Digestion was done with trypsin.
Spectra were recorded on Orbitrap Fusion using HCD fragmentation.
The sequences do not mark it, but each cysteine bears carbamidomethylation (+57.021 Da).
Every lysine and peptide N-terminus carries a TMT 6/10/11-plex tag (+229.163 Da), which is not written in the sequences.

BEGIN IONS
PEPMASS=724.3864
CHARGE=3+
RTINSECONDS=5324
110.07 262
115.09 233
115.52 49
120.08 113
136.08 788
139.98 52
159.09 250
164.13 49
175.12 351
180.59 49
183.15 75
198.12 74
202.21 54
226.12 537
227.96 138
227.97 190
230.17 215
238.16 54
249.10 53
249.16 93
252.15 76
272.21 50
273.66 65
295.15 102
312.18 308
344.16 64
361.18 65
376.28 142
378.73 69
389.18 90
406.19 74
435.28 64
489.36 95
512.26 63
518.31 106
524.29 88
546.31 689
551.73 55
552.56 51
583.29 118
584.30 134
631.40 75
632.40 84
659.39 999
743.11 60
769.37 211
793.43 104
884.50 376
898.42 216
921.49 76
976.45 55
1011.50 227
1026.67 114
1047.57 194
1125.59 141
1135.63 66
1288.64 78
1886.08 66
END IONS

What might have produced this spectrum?
#1 STQLPQYILEWAAEHR - 0.99

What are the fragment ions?
659.39 is b4, 136.08 is immonium Y, 546.31 is b3, 226.12 is int. PQ, 884.50 is b6, 175.12 is y1, 312.18 is y2, 110.07 is immonium H, 159.09 is immonium W, 1011.50 is y8, 898.42 is y7, 230.17 is tag ion, 769.37 is y6, 1047.57 is b7, 583.29 is y5, 518.31 is a3, 295.15 is y2-NH3, 389.18 is int. PQY, 631.40 is a4, 198.12 is int. PQ-CO, 512.26 is y4

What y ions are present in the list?
y1, y2, y4, y5, y6, y7 and y8.

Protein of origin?
FI18001p1 (Dmel\CG8915, Q9VX63), residues 239 to 254.

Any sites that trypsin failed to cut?
None were missed.

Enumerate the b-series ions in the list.
b3, b4, b6 and b7.